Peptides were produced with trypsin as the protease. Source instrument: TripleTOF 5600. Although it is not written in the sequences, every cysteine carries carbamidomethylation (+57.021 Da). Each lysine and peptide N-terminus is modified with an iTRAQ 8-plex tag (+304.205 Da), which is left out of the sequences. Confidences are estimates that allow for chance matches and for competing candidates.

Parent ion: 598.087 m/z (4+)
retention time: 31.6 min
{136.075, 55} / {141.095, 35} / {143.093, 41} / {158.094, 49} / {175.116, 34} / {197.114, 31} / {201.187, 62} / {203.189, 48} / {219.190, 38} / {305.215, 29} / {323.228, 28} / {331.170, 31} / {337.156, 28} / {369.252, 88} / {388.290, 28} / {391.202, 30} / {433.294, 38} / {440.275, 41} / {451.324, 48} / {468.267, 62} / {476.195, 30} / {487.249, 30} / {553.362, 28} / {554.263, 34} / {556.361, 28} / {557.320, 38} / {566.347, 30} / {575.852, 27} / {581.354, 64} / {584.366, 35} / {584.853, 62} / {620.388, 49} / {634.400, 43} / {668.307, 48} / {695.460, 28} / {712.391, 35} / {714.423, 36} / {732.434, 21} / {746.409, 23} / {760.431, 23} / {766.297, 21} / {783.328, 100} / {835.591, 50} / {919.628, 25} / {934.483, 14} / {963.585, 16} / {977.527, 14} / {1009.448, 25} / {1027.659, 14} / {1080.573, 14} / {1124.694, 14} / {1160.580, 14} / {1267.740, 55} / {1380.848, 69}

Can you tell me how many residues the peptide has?
Length: 16 residues.

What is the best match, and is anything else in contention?
1) KVTSSGVLLLDNYTDR (confident)

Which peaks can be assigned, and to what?
y1 = 175.12, y4 = 554.26, y5 = 668.31, y6 = 783.33, b5 2+ = 556.36, b6 2+ = 584.85, b7 2+ = 634.40, b8 = 1380.85, y1-NH3 = 158.09, y6-NH3 = 766.30, b3-H2O = 919.63, b6-H2O 2+ = 575.85, immonium Y = 136.08, whole tag = 305.22

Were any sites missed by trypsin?
1, namely after K1.

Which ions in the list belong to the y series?
y1, y4, y5 and y6.

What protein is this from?
3',5'-cyclic-AMP phosphodiesterase 4B (Pde4b, P14646), residues 537 to 552.